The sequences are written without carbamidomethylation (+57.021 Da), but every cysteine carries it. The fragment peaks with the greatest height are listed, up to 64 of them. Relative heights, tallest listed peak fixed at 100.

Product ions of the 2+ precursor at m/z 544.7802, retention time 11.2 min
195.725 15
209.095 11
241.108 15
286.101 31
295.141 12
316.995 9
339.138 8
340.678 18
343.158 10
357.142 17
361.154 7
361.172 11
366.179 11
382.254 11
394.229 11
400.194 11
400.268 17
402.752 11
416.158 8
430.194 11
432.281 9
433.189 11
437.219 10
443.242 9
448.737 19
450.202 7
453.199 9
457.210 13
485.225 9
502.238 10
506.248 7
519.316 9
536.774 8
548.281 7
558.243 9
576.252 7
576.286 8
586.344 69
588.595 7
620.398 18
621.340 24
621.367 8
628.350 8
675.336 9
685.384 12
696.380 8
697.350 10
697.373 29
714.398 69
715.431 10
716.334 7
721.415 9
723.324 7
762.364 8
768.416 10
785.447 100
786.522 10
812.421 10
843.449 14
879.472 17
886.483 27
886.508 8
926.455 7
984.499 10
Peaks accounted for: 400.268: y3; 586.344: y4; 714.398: y5; 785.447: y6; 886.483: y7; 382.254: y3-H2O; 697.373: y5-NH3; 768.416: y6-NH3; 286.101: b3-H2O; 357.142: b4-H2O; 400.194: b7-H2O++; 443.242: int QWK
Rank 1: DSTAQWKPR
Certainty: very strong
Mods: none | Chemical formula: C47H73N15O15 | Calculated mass: 1087.5411 Da | Mass error: +4.4 ppm | Share of listed intensity explained: 42% | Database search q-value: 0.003 | Protein: Uncharacterized LOC116054692 (LOC116054692, A0A8C9Y2M6) | Measured neutral mass: 1087.546 Da | Residues the ladder does not order: D1-S2, K7-R9

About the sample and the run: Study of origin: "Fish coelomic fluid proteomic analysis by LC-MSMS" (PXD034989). The sample was digested using trypsin. Which instrument? timsTOF Pro.